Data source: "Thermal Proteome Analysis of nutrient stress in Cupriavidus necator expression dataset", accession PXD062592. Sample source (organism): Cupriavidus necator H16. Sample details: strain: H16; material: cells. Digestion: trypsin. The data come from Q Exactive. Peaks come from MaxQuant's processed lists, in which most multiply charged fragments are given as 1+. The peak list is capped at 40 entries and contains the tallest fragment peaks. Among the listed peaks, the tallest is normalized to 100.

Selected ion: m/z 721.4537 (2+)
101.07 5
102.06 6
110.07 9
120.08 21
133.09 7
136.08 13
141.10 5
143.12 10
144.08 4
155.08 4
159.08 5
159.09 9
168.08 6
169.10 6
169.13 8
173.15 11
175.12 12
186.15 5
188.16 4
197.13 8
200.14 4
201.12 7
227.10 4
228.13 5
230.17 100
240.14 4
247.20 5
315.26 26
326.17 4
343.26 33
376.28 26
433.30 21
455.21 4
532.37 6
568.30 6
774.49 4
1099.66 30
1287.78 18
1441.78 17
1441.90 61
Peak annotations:
  376.28 y1 +K(tmt)
  433.30 y2 +G
  532.37 y3 +V
  774.49 y5 +EL
  1099.66 y8 +PVE
  343.26 b1 +(tmt)-L
  315.26 a1
  1441.90 p
  326.17 internal PVE
  455.21 internal PVEE
  568.30 internal PVEEL
  102.06 imm. E
  230.17 whole tag
Putative peptide: (tmt)-LPVEELVGK(tmt) (confidence 99%)
Modifications: a TMT 6/10/11-plex tag on the N-terminus and a TMT 6/10/11-plex tag on K9
Elemental formula: C61[13C]8H118N12[15N]2O18
Error: -2.0 ppm
Matched intensity: 60%
Bonds covered: 5 of 8
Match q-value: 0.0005
Source protein: DNA gyrase subunit B (gyrB, Q0KFR6)
Residues whose order the peaks leave open: P2-E4, E5-L6